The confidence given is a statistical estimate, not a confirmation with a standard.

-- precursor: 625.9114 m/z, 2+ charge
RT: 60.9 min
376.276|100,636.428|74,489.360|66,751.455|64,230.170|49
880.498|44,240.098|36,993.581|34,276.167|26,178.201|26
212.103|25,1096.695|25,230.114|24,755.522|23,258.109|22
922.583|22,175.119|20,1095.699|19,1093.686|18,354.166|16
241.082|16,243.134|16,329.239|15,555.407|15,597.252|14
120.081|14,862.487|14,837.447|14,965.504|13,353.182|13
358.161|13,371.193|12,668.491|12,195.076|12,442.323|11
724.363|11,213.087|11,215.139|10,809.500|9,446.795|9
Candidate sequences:
#1 (+229.16)-VLLLSHLAR, 90%
Molecular formula: C55[13C]4H104N15[15N]O13; Monoisotopic mass: 1249.8073 Da; Mass error: +0.7 ppm; Intensity explained: 19%; Backbone bonds with an ion: 7 of 8; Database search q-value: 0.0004; From protein: Translocation protein SEC63 homolog (Sec63, Q8VHE0); Residues: 303-311; Order not fixed by the main ion series: L7-A8
Ion assignments:
376.276|100 ?,636.428|74 ?,489.360|66 ?,751.455|64 ?,230.170|49 tag ion
880.498|44 ?,240.098|36 ?,993.581|34 ?,276.167|26 ?,178.201|26 ?
212.103|25 ?,1096.695|25 ?,230.114|24 ?,755.522|23 b5,258.109|22 ?
922.583|22 y8,175.119|20 y1,1095.699|19 ?,1093.686|18 ?,354.166|16 ?
241.082|16 ?,243.134|16 ?,329.239|15 b1,555.407|15 b3,597.252|14 ?
120.081|14 ?,862.487|14 ?,837.447|14 ?,965.504|13 ?,353.182|13 ?
358.161|13 ?,371.193|12 ?,668.491|12 b4,195.076|12 ?,442.323|11 b2
724.363|11 ?,213.087|11 ?,215.139|10 ?,809.500|9 y7,446.795|9 b6++

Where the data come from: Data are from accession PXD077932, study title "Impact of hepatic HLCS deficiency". The sample was obtained from Mus musculus. Sample details: run type: fraction series; material: liver; genotype: Hlcs floxed; time: 24 h fasted; tmt mix: eGFP-injected control and iCre-injected Hlcs liver knockout; fraction: 23. The proteins underwent trypsin digestion. MS/MS on Orbitrap Fusion Lumos, fragmentation by HCD.